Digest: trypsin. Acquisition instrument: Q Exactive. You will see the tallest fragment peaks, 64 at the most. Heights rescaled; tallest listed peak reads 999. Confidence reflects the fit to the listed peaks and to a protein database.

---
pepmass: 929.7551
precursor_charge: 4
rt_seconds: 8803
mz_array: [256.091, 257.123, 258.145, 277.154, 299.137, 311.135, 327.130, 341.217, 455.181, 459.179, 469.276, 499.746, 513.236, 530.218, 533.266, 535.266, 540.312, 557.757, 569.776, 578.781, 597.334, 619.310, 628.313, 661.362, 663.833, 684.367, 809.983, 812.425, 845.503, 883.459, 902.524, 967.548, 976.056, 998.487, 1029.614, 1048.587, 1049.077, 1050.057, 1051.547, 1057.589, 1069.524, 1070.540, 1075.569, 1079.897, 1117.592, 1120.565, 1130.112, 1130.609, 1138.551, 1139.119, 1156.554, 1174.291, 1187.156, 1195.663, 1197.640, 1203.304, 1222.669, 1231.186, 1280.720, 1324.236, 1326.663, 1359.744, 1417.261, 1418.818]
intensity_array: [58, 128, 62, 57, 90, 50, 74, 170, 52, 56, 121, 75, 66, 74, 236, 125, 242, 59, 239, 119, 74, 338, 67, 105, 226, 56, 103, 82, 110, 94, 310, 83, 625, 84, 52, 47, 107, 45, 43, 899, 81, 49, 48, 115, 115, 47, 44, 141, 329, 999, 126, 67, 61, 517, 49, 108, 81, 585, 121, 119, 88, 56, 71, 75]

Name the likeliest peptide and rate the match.
LVQQAGSQADASVALYYFNASLYLLRVLKGNTNK, probability 99%

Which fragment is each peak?
257.123: QQ internal
258.145: ASV internal
277.154: LY internal
299.137: YY-CO internal
327.130: YY internal
341.217: b3
469.276: b4
533.266: y5
540.312: b5
597.334: b6
661.362: y6
684.367: b7
809.983: y14++
812.425: b8
845.503: y15++
883.459: b9
902.524: y16++
967.548: y17-NH3++
976.056: y17++
998.487: b10
1029.614: y9
1048.587: y18-H2O++
1049.077: y18-NH3++
1057.589: y18++
1069.524: b11
1130.112: y19-H2O++
1130.609: y19-NH3++
1138.551: b12-H2O
1139.119: y19++
1156.554: b12
1187.156: y20-NH3++
1195.663: y20++
1222.669: y21-NH3++
1231.186: y21++
1280.720: y22++
1324.236: y23++
1326.663: b14
1359.744: y24++
1417.261: y25++

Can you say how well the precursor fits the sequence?
The theoretical m/z is 929.7506, which gives an error of +4.8 ppm.

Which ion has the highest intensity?
What appears at m/z 1139.119 is y19++, namely the last 19 residues (YYFNASLYLLRVLKGNTNK), charge 2+.

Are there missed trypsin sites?
After R26 and K29; 2 in total.